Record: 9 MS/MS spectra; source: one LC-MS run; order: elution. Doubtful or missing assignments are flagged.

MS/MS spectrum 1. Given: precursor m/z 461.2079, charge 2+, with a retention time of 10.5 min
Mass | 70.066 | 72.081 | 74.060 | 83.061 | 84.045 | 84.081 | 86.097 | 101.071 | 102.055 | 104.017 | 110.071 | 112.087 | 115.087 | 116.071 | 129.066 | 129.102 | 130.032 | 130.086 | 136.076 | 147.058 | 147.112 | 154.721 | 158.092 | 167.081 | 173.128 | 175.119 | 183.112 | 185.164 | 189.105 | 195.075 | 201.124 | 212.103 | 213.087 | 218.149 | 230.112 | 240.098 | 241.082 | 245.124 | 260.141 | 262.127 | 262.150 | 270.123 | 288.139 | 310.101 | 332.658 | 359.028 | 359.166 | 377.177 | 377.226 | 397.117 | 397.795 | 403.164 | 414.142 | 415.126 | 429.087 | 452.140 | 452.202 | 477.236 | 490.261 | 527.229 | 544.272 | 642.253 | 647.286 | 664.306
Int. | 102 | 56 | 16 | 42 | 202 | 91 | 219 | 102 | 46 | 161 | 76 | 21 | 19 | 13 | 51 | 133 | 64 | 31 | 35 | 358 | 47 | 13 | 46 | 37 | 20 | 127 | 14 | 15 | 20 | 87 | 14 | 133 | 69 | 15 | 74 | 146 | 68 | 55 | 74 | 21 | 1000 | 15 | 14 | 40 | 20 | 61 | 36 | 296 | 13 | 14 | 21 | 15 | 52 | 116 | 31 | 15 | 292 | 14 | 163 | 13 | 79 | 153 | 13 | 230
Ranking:
1. QEC[Propionamide]LDSR (0.99)
Chemical formula: C35H60N12O15S; Precursor mass error: -1.0 ppm; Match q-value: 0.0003; Protein: Proteasome subunit alpha type-1 (PSMA1, P25786)
Ion assignments: y2 262.150, y3 377.177, precursor-H2O 2+ 452.202, y5 664.306, imm L/I 86.097, imm E-H2O 84.045, y4 490.261, b5-H2O 642.253, b2-H2O 240.098, y1 175.119, b3-NH3 415.126, a1 101.071, a2 230.112, C[Propionamide]L-CO internal 260.141, b2-NH3 241.082, y2-NH3 245.124, b3-H2O 414.142, imm E 102.055, y1-NH3 158.092, y3-H2O 359.166, imm R-NH3 112.087, y5 2+ 332.658, C[Propionamide]LD internal 403.164, C[Propionamide]L internal 288.139, y5-NH3 647.286, b4-H2O 527.229

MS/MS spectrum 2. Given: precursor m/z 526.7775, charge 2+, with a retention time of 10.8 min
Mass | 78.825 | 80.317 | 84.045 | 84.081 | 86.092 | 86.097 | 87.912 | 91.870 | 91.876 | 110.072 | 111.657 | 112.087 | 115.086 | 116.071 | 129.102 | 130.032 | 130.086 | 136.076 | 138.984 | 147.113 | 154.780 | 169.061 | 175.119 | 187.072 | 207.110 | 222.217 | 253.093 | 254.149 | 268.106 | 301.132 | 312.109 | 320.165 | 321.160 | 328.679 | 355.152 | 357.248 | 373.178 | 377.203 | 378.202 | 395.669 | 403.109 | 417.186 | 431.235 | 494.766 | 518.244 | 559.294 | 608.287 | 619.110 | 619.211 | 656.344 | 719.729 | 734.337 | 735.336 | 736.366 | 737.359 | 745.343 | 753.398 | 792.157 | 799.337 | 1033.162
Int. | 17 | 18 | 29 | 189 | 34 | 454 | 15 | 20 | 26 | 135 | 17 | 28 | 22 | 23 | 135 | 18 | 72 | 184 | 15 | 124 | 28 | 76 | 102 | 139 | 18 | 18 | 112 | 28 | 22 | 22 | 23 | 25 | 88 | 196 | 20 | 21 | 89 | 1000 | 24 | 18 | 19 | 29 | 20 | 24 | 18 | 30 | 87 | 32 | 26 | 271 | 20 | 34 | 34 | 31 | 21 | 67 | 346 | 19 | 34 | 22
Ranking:
1. EGIPPQQQR (0.99)
Chemical formula: C44H73N15O15; Precursor mass error: -0.6 ppm; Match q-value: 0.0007; Protein: Ubiquitin-like protein NEDD8 (NEDD8, Q15843)
Ion assignments: y6 2+ 377.203, imm L/I 86.097, y6 753.398, y5 656.344, y5 2+ 328.679, b2 187.072, y1 175.119, b2-H2O 169.061, y6-NH3 736.366, y4 559.294, imm E-H2O 84.045, imm R-NH3 112.087, y5-NH3 2+ 320.165, y3 431.235

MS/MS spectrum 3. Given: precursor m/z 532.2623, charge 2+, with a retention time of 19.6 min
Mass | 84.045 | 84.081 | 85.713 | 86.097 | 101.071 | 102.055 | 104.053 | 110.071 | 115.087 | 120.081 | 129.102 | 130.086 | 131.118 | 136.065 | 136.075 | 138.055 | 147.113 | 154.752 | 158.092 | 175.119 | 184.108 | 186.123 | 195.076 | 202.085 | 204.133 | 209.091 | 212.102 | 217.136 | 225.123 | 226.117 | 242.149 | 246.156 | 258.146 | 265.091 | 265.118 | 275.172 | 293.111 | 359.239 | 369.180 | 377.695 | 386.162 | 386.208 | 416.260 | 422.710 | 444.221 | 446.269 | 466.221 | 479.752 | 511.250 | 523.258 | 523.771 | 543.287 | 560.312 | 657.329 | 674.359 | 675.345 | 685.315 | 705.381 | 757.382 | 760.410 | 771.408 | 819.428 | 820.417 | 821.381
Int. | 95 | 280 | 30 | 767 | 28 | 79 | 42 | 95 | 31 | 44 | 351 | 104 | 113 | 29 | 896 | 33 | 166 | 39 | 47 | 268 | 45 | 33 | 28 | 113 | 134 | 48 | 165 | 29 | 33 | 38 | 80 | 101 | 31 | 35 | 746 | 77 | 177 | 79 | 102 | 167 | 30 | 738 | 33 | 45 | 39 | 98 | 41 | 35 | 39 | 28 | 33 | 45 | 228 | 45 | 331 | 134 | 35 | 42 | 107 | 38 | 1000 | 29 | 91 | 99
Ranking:
1. YEPNNSLAR (0.99)
Chemical formula: C45H70N14O16; Precursor mass error: +0.6 ppm; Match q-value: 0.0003; Protein: 1-phosphatidylinositol 4,5-bisphosphate phosphodiesterase beta-1 (PLCB1, Q9NQ66)
Ion assignments: y7 771.408, imm Y 136.075, imm L/I 86.097, a2 265.118, y7 2+ 386.208, y6 674.359, y1 175.119, y5 560.312, b2 293.111, y7-NH3 2+ 377.695, PN internal 212.102, y2 246.156, y4 446.269, imm E-H2O 84.045, y3 359.239, imm E 102.055, y1-NH3 158.092, y6-NH3 657.329, y5-NH3 543.287, PN-CO internal 184.108, precursor-H2O 2+ 523.258

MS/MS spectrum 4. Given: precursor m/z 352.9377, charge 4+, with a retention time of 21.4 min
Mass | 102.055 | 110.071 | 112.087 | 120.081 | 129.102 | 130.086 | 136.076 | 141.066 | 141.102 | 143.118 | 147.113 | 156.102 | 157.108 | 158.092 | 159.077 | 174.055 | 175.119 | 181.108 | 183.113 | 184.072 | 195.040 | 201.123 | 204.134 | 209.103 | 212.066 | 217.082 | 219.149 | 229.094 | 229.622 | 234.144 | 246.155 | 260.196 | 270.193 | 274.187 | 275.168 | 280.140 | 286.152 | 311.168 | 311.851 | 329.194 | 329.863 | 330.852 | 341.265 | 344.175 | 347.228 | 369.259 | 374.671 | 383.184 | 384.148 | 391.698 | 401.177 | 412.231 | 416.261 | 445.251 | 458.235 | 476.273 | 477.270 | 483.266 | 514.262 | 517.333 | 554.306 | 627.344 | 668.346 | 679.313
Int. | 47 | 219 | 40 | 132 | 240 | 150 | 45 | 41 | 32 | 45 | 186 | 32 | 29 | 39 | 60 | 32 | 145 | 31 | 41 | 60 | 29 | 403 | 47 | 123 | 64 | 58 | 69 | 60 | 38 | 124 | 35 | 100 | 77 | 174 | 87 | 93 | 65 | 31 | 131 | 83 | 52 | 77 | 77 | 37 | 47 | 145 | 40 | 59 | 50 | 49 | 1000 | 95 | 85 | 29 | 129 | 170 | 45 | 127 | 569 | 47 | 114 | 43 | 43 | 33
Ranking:
1. REDLLNNAAHAGK (0.99)
Chemical formula: C58H97N21O20; Precursor mass error: -0.1 ppm; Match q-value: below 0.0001; Protein: 4-aminobutyrate aminotransferase, mitochondrial (ABAT, P80404)
Ion assignments: b3 401.177, b4 514.262, y1-H2O 129.102, imm H 110.071, y1 147.113, y1-NH3 130.086, y5 483.266, AH internal 209.103, y6 554.306, y4 412.231, AAH internal 280.140, y3 275.168, b2 286.152, NN internal 229.094, y8-NH3 2+ 383.184, b3-NH3 384.148, y8 2+ 391.698, imm E 102.055, y2 204.134, y7 668.346, b5 627.344, imm R-NH3 112.087, AH-CO internal 181.108

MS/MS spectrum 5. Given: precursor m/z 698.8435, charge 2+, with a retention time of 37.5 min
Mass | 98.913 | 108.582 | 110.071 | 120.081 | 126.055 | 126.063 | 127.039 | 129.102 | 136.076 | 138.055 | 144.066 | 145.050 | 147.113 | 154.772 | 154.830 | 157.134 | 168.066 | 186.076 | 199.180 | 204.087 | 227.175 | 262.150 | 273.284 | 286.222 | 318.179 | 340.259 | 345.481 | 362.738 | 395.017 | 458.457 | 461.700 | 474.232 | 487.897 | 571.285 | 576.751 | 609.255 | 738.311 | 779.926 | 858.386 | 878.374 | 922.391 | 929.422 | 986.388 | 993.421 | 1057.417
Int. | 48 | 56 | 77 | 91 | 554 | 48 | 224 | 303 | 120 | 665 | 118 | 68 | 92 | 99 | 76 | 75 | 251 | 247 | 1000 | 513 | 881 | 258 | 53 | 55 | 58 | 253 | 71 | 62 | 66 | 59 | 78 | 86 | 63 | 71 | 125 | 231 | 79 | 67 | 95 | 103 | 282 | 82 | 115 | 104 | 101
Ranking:
1. LLLATM[Oxidation]ESM[Oxidation]NGGK (0.99)
Chemical formula: C57H101N15O21S2; Precursor mass error: -1.0 ppm; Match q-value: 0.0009; Protein: Aldehyde dehydrogenase 1A1 (ALDH1A1, P00352)
Ion assignments: a2 199.180, b2 227.175, y1-H2O 129.102, y9-CH4SO 922.391, b3 340.259, y6 609.255, y11-H2O 2+ 576.751, y9 986.388, y10 1057.417, y1 147.113, y7 738.311

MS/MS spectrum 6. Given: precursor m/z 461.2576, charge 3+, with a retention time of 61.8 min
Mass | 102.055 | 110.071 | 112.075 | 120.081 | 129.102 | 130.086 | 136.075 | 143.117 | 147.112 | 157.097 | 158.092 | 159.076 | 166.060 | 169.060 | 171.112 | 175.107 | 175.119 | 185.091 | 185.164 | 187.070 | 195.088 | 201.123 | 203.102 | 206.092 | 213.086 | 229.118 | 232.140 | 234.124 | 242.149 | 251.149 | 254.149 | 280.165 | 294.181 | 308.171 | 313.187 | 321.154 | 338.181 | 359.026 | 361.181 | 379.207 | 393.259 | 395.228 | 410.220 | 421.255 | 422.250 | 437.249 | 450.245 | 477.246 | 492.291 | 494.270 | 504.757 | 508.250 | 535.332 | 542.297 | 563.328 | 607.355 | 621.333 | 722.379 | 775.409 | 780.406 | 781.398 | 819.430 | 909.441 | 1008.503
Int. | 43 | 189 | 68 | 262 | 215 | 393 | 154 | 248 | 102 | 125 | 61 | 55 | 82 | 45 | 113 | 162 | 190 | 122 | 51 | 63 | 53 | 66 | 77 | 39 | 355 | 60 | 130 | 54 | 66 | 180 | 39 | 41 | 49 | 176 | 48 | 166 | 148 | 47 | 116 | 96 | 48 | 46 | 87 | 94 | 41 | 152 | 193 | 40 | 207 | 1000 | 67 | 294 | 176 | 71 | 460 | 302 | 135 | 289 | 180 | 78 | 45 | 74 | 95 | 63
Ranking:
1. IHGLAAPDIGVYR (0.99)
Chemical formula: C63H100N18O17; Precursor mass error: -0.3 ppm; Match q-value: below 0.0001; Protein: ADAMTS-like protein 3 (ADAMTSL3, P82987)
Ion assignments: y4 494.270, b6 563.328, PD internal 213.086, y5 607.355, y6 722.379, GL-CO internal 143.117, GV-CO internal 129.102, b5 492.291, y1 175.119, imm H 110.071, b8 775.409, b2 251.149, a6 535.332, b3 308.171, y2-NH3 321.154, imm Y 136.075, y3 437.249, y2 338.181, GV internal 157.097, PD-CO internal 185.091, GL internal 171.112, HGLA internal 379.207, b4 421.255, y7 2+ 410.220, y7 819.430, GLA internal 242.149, DI-CO internal 201.123, y1-NH3 158.092, DI internal 229.118, HG internal 195.088, GLAA internal 313.187, a4 393.259, y4-NH3 477.246
Probably co-isolated: TTGIVETHFTFK, charge 3, m/z 460.91; its peaks: y1 147.112, b2 203.102, y2 294.181, y3 395.228, y4 542.297, y6 780.406, y7 909.441

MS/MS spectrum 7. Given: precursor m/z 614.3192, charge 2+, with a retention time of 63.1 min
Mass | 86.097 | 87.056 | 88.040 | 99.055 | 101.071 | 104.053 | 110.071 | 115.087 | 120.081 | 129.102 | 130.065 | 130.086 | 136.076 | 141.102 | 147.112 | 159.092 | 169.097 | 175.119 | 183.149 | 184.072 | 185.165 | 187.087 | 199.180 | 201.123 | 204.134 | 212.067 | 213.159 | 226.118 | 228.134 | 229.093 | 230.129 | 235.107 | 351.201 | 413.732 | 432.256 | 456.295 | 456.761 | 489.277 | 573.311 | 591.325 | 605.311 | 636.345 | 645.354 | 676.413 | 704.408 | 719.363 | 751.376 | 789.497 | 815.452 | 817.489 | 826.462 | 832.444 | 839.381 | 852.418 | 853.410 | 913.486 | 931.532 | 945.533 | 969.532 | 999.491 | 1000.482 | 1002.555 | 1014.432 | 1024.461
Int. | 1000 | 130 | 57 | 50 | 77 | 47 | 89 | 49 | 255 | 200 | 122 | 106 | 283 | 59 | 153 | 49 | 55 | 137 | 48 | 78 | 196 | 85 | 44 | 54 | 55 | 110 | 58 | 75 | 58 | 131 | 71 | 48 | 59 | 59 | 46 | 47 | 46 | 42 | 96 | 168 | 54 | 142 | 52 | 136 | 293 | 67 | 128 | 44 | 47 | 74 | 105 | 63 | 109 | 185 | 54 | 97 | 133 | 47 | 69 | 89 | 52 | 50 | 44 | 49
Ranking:
1. QWSPC[Propionamide]VAPLR (0.90)
Chemical formula: C55H86N16O14S; Precursor mass error: +0.7 ppm; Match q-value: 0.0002; Protein: Kelch repeat and BTB domain-containing protein 11 (KBTBD11, O94819)
Ion assignments: imm L/I 86.097, y1 175.119, y7 826.462, y8 913.486, a1 101.071, y7 2+ 413.732, precursor-H2O 2+ 605.311, imm W 159.092, y4 456.295

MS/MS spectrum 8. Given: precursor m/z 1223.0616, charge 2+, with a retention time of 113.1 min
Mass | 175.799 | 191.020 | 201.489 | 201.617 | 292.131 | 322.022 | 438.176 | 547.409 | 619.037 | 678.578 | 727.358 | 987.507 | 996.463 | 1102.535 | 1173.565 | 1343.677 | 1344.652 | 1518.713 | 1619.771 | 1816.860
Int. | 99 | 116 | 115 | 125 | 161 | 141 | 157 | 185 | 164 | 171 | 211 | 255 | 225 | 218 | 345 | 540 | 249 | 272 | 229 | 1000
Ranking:
1. FGSYC[Propionamide]PTTC[Propionamide]GIADFLSTYQTK (0.90)
Chemical formula: C109H161N25O35S2; Precursor mass error: +2.4 ppm; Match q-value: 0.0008; Protein: Fibrinogen gamma chain (FGG, P02679)
Ion assignments: y16 1816.860, y12 1343.677, y10 1173.565, y8 987.507, y9 1102.535, y6 727.358, b3 292.131

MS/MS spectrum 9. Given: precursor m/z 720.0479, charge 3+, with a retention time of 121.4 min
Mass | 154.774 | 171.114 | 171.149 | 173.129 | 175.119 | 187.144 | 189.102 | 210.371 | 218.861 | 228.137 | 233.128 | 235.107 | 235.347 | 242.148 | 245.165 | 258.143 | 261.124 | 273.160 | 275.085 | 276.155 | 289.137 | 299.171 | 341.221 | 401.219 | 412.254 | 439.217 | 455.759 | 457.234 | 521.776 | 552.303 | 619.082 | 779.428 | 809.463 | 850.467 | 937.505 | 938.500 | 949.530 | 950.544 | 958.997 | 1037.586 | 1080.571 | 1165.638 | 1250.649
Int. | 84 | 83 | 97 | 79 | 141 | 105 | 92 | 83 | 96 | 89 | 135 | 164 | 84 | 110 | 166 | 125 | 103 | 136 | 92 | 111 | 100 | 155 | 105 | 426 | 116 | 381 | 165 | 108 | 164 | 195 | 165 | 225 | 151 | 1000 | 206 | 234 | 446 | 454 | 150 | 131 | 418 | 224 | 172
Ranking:
1. QIKPYTLM[Oxidation]SMVANLLYEK (0.70)
2. QIKPYTLMSM[Oxidation]VANLLYEK (0.20)
Protein: Proteasome subunit beta type-3 (PSMB3, P49720)
Ion assignments for the first candidate: y7 850.467, y8 949.530, y9 1080.571, y3 439.217, y6 779.428, y4 552.303, y11-CH4SO 1250.649, ANL internal 299.171, y16 2+ 958.997, y2-H2O 258.143, ANLL internal 412.254, y2 276.155, b2 242.148, NLL internal 341.221

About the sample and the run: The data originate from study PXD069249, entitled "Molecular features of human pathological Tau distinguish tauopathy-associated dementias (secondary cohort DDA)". The analysed material came from Homo sapiens. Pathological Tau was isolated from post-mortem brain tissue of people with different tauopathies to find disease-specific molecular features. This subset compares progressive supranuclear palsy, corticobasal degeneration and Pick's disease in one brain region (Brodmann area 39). Recorded for this sample: material: brain tissue, Brodmann area 39; extract: sarkosyl-insoluble fraction; clinical group: progressive supranuclear palsy. The proteins underwent trypsin digestion. The spectra come from Q Exactive HF, and fragmentation was by HCD.